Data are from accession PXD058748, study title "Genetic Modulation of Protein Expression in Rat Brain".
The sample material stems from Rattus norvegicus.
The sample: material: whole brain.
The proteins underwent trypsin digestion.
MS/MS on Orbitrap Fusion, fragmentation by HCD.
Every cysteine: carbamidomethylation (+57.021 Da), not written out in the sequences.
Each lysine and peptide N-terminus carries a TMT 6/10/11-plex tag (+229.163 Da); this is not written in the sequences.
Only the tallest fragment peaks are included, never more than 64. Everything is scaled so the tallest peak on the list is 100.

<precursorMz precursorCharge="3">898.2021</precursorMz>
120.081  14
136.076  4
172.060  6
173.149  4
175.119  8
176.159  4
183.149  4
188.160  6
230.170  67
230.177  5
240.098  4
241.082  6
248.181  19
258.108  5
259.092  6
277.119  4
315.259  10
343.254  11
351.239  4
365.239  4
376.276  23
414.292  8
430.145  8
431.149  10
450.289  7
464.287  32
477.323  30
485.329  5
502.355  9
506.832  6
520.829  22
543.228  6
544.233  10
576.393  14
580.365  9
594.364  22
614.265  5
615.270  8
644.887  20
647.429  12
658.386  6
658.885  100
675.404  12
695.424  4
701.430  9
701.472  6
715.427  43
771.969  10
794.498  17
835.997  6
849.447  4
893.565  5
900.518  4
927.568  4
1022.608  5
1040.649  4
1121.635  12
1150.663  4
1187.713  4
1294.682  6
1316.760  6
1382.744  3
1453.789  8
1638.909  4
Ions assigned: 120.081 is imm F, 230.170 is cleaved tag, 240.098 is internal-QE-H2O, 258.108 is internal-QE, 277.119 is internal-FE, 351.239 is b2(2+), 376.276 is y1, 464.287 is b4(2+), 477.323 is y2, 520.829 is b5(2+), 576.393 is y3, 594.364 is b6(2+), 647.429 is y4, 658.885 is b7(2+), 701.472 is b2, 715.427 is b8(2+), 771.969 is b9(2+), 794.498 is y5, 835.997 is b10(2+), 893.565 is y6, 900.518 is b11(2+), 927.568 is b4, 1022.608 is y7, 1040.649 is b5, 1150.663 is y8, 1187.713 is b6, 1316.760 is b7
Ranked matches:
#1 NKPEIFELIQEVFAVTK: 99%
PTMs: only the fixed ones
Chemical formula: C118[13C]12H209N24[15N]3O33
Calculated monoisotopic mass: 2691.5820 Da
Precursor error: +0.9 ppm
Matched intensity: 63%
Bonds covered: 14 of 16
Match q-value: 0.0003
Protein match: Protein unc-13 homolog A (Unc13a, Q62768)
Residues: 650-666
Neutral mass: 2691.584 Da
Residues whose order the peaks leave open: N1-K2, P3-E4